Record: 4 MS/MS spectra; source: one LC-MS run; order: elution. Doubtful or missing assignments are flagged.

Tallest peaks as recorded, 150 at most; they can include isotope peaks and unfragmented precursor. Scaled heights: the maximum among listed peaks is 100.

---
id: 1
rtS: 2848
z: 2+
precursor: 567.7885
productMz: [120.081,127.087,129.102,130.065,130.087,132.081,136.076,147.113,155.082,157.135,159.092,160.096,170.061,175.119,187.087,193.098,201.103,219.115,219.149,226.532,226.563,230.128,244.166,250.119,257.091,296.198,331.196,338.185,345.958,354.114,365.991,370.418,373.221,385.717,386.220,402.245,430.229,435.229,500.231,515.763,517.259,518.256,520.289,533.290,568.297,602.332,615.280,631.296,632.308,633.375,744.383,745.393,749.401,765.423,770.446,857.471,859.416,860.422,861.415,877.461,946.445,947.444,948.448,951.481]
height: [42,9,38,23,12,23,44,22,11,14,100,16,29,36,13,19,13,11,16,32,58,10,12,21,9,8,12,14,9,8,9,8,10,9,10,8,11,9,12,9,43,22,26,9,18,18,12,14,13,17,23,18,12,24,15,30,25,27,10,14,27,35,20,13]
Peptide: NYSHLFPTR (0.99)
Peak labels: 175.119 = y1, 373.221 = y3, 520.289 = y4, 633.375 = y5, 770.446 = y6, 385.717 = y6^2, 857.471 = y7, 615.280 = b5, 859.416 = b7, 250.119 = a2, 338.185 = int(SHL), 120.081 = immonium F, 136.076 = immonium Y, 860.422 = b7 M+1

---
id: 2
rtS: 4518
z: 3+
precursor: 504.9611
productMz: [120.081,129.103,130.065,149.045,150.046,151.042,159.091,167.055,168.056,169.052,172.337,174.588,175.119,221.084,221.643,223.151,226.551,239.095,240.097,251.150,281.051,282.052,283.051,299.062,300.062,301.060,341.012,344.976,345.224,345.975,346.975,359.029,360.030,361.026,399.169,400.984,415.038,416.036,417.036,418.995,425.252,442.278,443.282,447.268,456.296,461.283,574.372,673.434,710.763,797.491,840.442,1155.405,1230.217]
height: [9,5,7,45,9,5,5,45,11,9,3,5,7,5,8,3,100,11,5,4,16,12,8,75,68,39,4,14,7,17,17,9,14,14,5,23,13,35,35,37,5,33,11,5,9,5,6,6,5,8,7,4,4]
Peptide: VPLHLLPWDPAVR (0.75) or something unlisted (0.25)
Peak labels: 175.119 = y1, 345.224 = y3, 442.278 = y4, 221.643 = y4^2, 840.442 = y7, 447.268 = b4, 673.434 = b6, 425.252 = y4-NH3, 159.091 = immonium W, 443.282 = y4 M+1

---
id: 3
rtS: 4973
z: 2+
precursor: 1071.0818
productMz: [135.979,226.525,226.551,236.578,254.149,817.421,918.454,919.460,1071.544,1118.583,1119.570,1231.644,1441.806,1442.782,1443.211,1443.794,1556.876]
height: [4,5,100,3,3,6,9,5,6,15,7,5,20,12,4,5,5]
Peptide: ASLSVQNPLLTVTGADASQLR (0.90)
Peak labels: 817.421 = y8, 918.454 = y9, 1118.583 = y11, 1231.644 = y12, 1441.806 = y14, 254.149 = b3-H2O, 919.460 = y9 M+1

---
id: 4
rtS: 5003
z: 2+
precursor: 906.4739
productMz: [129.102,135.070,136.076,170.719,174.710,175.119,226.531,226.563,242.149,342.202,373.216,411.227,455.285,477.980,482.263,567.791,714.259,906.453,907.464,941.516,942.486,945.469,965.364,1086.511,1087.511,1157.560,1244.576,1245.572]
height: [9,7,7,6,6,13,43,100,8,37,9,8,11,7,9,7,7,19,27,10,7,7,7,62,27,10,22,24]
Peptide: unidentified

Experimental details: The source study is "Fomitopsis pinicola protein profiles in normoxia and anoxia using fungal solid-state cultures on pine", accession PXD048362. The sample under study is from Fomitopsis pinicola. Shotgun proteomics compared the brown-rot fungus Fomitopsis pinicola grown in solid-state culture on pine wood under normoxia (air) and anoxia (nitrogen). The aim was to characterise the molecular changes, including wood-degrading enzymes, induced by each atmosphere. The digest was prepared with trypsin. The experiment used Orbitrap Exploris 480 as its mass spectrometer.